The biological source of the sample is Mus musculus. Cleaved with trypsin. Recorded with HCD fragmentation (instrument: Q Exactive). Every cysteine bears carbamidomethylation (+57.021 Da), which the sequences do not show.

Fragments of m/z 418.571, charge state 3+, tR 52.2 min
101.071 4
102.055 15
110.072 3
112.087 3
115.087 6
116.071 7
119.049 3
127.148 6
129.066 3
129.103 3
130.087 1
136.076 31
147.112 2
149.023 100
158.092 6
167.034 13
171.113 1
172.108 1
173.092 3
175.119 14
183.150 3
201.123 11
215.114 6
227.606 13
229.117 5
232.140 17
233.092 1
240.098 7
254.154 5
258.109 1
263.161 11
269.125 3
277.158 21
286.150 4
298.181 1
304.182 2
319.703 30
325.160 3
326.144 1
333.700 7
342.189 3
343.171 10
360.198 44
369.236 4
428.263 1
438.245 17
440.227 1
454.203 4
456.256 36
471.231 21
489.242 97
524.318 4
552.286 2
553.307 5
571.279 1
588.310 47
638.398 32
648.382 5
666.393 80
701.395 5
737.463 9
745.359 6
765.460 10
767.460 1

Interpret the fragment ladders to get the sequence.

The precursor at m/z 418.571, charge 3+, has a neutral mass of 1252.691 Da.

y ladder, starting at 19.018 for water plus a proton, read from the C-terminus:
y1 175.119: +156.101 = R
y2 232.140: +57.021 = G
y3 360.198: +128.058 = Q
y4 489.242: +129.044 = E
y5 588.310: +99.068 = V
y6 701.395: +113.085 = L/I
Final y -> MH+: 552.30 = an open gap

The b series is read from the N-terminus and starts from a proton (1.007):
b2 286.150: +285.143 = a gap (could be E + R, or V + W, in either order)
b4 456.256: +170.106 = a gap (could be A + V, or G + L/I, in either order)
b5 553.307: +97.051 = P
b6 666.393: +113.086 = L/I
b7 765.460: +99.067 = V

What the steps support is [285.143][170.106]PLVEQGR; they leave the rest open. Read L as L or I.

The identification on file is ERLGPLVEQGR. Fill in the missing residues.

ER weighs 285.144, for the gap of 285.143.
LG weighs 170.106, for the gap of 170.106.
Whole peptide: calculated 1252.689 Da, measured 1252.691.

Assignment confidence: 0.99
Marked peaks: y(1) 175.119; y(2) 232.140; y(3) 360.198; y(4) 489.242; y(5) 588.310; y(6) 701.395; b(2) 286.150; b(4) 456.256; b(5) 553.307; b(5)++ 277.158; b(6) 666.393; b(6)++ 333.700; b(7) 765.460; y(1)-NH3 158.092; y(2)-NH3 215.114; y(3)-H2O 342.189; y(3)-NH3 343.171; y(4)-H2O 471.231; y(5)-NH3 571.279; b(2)-NH3 269.125; b(4)-H2O 438.245; b(6)-H2O 648.382; a(1) 102.055; a(4) 428.263; a(6) 638.398; a(7) 737.463; int(LG) 171.113; int(VE-CO) 201.123; int(VE) 229.117; int(EQ-H2O) 240.098; int(EQ) 258.109; imm(Q) 101.071; imm(R-NH3) 112.087